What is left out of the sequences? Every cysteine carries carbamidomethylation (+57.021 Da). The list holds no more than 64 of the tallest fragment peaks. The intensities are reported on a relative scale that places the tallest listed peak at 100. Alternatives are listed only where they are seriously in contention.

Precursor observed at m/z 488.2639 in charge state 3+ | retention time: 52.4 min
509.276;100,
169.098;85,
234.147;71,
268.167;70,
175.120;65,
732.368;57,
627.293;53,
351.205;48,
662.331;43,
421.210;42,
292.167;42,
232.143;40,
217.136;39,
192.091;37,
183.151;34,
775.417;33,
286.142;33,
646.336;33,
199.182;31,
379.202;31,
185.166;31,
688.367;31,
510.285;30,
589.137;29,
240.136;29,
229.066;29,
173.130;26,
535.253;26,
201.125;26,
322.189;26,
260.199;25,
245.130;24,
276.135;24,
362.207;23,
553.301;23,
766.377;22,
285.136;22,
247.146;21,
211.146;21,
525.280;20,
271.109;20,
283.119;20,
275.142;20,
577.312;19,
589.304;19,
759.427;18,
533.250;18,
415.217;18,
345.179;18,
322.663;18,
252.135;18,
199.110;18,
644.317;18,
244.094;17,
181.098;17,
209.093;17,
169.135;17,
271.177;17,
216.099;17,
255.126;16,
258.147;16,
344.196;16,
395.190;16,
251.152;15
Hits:
1) YKEPAVIH(+15.99)FQSK, moderate
Explained peaks:
- y2, 234.147
- internal-PAV, 268.167
- b2-NH3, 275.142
- b2, 292.167
- y5-H2O 2+, 322.663
- y3-H2O, 344.196
- y3-NH3, 345.179
- y3, 362.207
- y6-H2O 2+, 379.202
- b3, 421.210
- y4, 509.276
- y10-H2O 2+, 577.312
- b5, 589.304
- y5-H2O, 644.317
- y5, 662.331
- b6, 688.367
- y6, 775.417

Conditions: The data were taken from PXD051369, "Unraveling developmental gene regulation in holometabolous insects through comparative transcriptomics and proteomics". Sample from Bombyx mori. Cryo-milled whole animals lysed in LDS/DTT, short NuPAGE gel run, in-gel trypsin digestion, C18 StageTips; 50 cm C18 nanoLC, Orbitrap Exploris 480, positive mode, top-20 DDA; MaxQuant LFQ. The protease used was trypsin. Note that the data were acquired on Orbitrap Exploris 480 with HCD fragmentation.